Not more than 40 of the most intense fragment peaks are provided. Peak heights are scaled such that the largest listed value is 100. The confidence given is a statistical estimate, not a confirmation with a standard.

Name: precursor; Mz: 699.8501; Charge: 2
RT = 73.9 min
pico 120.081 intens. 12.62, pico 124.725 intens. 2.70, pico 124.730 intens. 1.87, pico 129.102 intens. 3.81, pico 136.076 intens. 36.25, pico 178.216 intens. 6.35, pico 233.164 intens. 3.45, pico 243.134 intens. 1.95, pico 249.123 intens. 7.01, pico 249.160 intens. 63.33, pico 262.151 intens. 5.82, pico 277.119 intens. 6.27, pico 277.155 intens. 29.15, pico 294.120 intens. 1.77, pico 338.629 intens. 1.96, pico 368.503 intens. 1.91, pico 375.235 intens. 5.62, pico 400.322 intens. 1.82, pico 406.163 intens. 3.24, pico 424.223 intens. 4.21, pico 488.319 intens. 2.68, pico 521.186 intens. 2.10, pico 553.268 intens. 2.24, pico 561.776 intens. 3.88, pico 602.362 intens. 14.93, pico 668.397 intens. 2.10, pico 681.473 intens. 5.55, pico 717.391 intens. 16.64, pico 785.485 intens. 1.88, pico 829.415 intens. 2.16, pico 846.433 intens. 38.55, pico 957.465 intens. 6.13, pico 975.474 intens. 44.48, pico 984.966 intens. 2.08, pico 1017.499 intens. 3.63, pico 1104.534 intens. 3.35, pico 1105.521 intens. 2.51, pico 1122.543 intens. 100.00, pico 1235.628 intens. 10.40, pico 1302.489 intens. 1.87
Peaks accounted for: 262.151 [y2 +RS], 375.235 [y3 +L], 488.319 [y4 +L], 602.362 [y5 +N], 717.391 [y6 +D], 846.433 [y7 +E], 975.474 [y8 +E], 1122.543 [y9 +F], 561.776 [y9++], 1235.628 [y10 +L], 277.155 [b2 +YL], 424.223 [b3 +F], 553.268 [b4 +E], 957.465 [y8-H2O], 1104.534 [y9-H2O], 1105.521 [y9-NH3], 249.160 [a2], 249.123 [internal FE-CO], 277.119 [internal FE], 406.163 [internal FEE], 521.186 [internal FEED], 120.081 [immonium F], 136.076 [immonium Y]
Peptide: YLFEEDNLLRS (prob. 99%)
Calculated monoisotopic mass: 1397.6827 Da; Precursor error: +2.1 ppm; Intensity explained: 90%; Protein match: Matrilin-2 (MATN2, O00339); Precursor neutral mass: 1397.686 Da; Order not fixed by the main ion series: R10-S11

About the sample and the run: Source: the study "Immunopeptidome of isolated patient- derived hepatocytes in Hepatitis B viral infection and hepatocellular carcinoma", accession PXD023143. This one is from Homo sapiens. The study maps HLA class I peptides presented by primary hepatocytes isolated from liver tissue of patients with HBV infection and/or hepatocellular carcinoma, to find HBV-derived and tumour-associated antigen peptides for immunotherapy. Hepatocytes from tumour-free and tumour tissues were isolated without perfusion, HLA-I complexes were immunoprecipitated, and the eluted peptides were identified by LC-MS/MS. Experimental condition: extract: HLA-I bound peptides (immunoprecipitation). There was no protease digestion in this experiment. The fragmentation method was HCD, and the measurements were made on Orbitrap Fusion Lumos.